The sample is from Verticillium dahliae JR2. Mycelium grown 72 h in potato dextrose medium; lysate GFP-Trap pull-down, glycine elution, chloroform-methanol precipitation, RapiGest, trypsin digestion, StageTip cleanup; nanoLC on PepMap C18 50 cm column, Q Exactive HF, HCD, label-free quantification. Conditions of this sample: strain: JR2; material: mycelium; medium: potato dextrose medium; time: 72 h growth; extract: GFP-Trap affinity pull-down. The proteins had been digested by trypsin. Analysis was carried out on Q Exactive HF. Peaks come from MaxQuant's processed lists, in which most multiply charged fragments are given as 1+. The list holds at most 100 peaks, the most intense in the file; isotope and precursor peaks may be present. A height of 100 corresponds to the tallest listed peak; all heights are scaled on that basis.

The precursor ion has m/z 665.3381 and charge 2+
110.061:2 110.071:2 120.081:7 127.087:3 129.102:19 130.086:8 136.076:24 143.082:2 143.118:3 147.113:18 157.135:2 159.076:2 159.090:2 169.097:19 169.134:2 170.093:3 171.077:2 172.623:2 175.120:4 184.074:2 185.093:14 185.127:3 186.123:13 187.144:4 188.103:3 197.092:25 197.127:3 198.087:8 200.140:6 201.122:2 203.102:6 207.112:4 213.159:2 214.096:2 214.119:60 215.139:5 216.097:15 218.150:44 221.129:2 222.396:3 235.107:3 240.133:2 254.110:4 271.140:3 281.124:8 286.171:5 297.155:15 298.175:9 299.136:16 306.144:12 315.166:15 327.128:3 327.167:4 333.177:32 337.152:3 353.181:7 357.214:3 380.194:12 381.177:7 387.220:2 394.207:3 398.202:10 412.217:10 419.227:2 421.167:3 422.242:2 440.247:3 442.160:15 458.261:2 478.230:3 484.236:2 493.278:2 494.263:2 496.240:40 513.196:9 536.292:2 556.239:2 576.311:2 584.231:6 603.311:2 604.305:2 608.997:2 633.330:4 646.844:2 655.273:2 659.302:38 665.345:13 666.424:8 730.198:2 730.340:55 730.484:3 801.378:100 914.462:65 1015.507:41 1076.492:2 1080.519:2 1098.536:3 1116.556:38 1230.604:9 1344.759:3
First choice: VNTTLAAYYDAK, 99%
Elemental formula: C60H92N14O20
Share of listed intensity explained: 77%
Bonds covered: 11 of 11
Precursor neutral mass: 1328.662 Da
Annotated peaks: 129.102 -> y1-H2O | 130.086 -> y1-NH3 | 136.076 -> imm(Y) | 143.082 -> AA internal | 147.113 -> y1 | 157.135 -> LA-CO internal | 185.093 -> TT-H2O internal | 185.127 -> LA internal | 186.123 -> a2 | 187.144 -> TL-CO internal | 188.103 -> NT-CO internal | 197.092 -> b2-NH3 | 197.127 -> TL-H2O internal | 198.087 -> NT-H2O internal | 200.140 -> y2-H2O | 201.122 -> y2-NH3 | 203.102 -> TT internal | 207.112 -> AY-CO internal | 214.119 -> b2 | 215.139 -> TL internal | 216.097 -> NT internal | 218.150 -> y2 | 235.107 -> AY internal | 297.155 -> b3-H2O | 306.144 -> AAY internal | 315.166 -> b3 | 333.177 -> y3 | 357.214 -> TLAA internal | 398.202 -> b4-H2O | 419.227 -> LAAY internal | 442.160 -> YYD internal | 478.230 -> y4-H2O | 496.240 -> y4 | 513.196 -> AYYD internal | 659.302 -> y5 | 730.340 -> y6 | 801.378 -> y7 | 914.462 -> y8 | 1015.507 -> y9 | 1116.556 -> y10 | 1230.604 -> y11